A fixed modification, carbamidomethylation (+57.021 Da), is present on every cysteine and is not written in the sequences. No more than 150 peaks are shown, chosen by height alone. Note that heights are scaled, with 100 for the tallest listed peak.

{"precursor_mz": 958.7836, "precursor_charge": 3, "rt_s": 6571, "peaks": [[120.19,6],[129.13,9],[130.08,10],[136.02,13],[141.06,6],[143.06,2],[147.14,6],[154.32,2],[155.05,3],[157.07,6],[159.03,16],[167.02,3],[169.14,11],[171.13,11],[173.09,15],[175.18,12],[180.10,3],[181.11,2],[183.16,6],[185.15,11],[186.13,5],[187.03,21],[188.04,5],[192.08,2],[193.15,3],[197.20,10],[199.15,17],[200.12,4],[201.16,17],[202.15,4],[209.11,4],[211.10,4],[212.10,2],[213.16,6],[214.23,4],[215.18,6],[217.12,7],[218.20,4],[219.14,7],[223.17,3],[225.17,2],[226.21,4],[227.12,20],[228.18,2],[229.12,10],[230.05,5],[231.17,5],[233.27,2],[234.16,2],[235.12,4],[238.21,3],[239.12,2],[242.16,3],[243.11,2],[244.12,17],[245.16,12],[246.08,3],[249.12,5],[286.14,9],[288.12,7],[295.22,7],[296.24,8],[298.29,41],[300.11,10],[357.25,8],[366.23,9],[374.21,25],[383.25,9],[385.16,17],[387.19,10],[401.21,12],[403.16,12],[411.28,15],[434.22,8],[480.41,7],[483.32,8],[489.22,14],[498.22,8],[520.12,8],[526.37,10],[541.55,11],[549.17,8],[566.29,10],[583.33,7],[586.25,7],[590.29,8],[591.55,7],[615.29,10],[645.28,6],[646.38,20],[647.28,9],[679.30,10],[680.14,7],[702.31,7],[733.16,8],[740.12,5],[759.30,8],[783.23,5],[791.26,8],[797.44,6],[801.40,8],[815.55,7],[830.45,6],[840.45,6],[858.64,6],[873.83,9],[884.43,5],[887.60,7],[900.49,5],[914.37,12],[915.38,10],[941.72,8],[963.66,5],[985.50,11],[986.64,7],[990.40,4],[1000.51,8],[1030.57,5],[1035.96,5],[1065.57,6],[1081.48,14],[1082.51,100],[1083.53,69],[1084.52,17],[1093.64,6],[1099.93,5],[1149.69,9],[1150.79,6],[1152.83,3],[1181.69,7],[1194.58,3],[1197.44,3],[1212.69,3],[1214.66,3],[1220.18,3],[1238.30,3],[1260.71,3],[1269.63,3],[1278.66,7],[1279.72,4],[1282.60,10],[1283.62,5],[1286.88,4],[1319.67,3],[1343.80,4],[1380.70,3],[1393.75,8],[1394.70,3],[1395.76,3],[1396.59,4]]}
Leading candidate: DAESYLGEDITDAVITVPAYFN(+0.98)DAQR [95%]
Error: +1.6 ppm
Share of listed intensity explained: 32%
Source protein: Chaperone protein DnaK (dnaK, A0QQC8)
Species: Mycolicibacterium smegmatis
Residues whose order the peaks leave open: D1-A2, E3-S4, G7-T11, D12-V14, T16-V17, Y20-N22, A24-Q25
Ion assignments:
  136.02 imm. Y
  157.07 y1-H2O+
  159.03 a2+
  169.14 b2-H2O+
  175.18 y1+
  187.03 b2+
  286.14 y2-NH3+
  288.12 a3+
  374.21 y3+
  385.16 b4-H2O+
  403.16 b4+
  489.22 y4+
  566.29 b5+
  586.25 y5-H2O+
  679.30 b6+
  914.37 y7+
  985.50 y8+
  986.64 y8+ 13C
  1082.51 y9+
  1083.53 y9+ 13C
  1194.58 b11+
  1282.60 y11+
  1283.62 y11+ 13C
  1395.76 y12+

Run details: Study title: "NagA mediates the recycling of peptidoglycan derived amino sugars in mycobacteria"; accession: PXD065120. Sample from Mycolicibacterium smegmatis. Sample conditions: material: whole cells; medium: Middlebrook 7H9; time: mid-exponential phase (OD600 0.8); genotype: wild type. The protease used was trypsin. Data were collected on Orbitrap Fusion. MS2 resolution: low (0.5 m/z tolerance).